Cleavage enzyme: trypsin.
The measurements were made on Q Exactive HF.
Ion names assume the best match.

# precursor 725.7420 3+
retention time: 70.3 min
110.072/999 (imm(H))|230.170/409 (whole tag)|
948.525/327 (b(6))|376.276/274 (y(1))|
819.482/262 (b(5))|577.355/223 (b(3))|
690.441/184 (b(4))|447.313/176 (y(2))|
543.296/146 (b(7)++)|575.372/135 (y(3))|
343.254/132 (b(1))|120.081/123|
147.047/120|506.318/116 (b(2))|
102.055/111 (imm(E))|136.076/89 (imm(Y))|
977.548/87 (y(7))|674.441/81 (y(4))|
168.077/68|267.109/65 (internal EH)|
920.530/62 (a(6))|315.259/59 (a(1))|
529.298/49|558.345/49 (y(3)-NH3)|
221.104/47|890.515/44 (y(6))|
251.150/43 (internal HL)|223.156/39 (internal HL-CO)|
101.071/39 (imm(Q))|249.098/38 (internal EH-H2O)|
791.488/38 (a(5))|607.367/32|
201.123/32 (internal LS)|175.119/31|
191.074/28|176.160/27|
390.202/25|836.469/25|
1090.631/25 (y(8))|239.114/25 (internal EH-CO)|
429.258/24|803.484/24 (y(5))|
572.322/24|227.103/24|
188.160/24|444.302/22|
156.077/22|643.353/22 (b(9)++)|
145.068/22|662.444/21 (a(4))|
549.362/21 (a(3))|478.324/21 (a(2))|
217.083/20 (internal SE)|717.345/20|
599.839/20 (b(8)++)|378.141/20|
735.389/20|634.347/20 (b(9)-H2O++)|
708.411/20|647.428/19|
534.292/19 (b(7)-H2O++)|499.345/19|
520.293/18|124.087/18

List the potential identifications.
{"[TMT6plex]-LYALEEHLSSEVQAK[TMT6plex]": 0.99}

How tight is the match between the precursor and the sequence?
Taking 725.7402 as the calculated m/z, the error equals +2.4 ppm.